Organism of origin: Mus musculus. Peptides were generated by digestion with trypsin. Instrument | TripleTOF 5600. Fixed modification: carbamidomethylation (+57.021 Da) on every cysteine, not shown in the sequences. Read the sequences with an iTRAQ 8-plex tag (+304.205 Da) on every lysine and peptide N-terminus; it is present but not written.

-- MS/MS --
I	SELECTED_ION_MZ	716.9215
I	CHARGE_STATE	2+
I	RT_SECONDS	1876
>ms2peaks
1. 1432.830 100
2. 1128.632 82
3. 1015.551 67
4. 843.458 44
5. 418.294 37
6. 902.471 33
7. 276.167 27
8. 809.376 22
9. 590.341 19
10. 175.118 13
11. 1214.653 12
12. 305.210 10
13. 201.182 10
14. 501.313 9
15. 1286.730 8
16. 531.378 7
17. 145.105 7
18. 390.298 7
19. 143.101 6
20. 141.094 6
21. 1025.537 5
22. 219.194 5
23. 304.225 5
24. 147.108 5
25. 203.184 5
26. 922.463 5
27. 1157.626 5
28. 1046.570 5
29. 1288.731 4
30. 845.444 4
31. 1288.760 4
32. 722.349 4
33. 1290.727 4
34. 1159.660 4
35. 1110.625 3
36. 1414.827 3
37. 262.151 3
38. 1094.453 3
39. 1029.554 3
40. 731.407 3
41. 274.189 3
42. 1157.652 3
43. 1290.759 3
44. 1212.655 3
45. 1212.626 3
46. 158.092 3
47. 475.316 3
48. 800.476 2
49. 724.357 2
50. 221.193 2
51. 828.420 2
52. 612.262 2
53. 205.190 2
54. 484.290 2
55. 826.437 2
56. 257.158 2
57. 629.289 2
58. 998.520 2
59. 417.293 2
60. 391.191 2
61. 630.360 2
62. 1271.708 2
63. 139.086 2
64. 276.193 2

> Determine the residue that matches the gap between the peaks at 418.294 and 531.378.
The distance between the peaks is 113.084, which fits the residue mass of leucine or isoleucine (L/I), 113.084.

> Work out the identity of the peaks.
175.118	y1
274.189	y2
501.313	y4
630.360	y5
731.407	y6
845.444	y7
902.471	y8
1015.551	y9
418.294	b1
531.378	b2
1046.570	b7
1159.660	b8
158.092	y1-NH3
257.158	y2-NH3
484.290	y4-NH3
828.420	y7-NH3
998.520	y9-NH3
1029.554	b7-NH3
390.298	a1
1432.830	prec
305.210	intact tag

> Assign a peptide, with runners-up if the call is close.
IIGNTENLVR
Posterior probability: 0.99
Lower-ranked matches: -

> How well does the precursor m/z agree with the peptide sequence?
The theoretical m/z is 716.9249, which gives an error of -4.7 ppm.

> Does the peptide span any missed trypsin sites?
Zero missed sites.

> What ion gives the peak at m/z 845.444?
At m/z 845.444: y7, corresponding to the last 7 residues (NTENLVR), charge 1+.

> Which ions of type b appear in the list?
b1, b2, b7 and b8.